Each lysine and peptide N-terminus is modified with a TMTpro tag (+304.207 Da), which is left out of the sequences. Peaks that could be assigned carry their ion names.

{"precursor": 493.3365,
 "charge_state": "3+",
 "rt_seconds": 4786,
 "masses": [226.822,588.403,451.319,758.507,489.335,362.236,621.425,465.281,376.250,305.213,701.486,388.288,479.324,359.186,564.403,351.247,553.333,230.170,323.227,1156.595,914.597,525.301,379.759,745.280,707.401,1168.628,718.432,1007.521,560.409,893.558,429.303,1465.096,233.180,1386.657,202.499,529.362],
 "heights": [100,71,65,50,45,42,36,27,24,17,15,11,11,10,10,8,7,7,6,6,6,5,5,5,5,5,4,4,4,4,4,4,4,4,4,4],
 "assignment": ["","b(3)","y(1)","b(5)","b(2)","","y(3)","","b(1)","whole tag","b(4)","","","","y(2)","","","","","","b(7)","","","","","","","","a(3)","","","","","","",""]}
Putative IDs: {"AIVIGVGLK": "almost certain, 99%"}
Monoisotopic mass: 1476.9889 Da | Precursor mass error: -0.8 ppm | Matched intensity: 54% | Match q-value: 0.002 | Source protein: GTPase HflX (hflX, Q6MM17) | Protein's organism: Bdellovibrio bacteriovorus | Measured neutral mass: 1476.988 Da | Stretches of unproven order: none

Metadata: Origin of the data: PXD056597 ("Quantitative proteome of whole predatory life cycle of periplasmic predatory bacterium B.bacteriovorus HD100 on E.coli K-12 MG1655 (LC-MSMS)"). The material is from Bdellovibrio bacteriovorus HD100. Recorded for this sample: strain: HD100 and K-12 MG1655; material: cell pellet; genotype: wild type; medium: Ca/HEPES buffer. Proteolytic enzyme: trypsin. MS instrument: Orbitrap Fusion Lumos.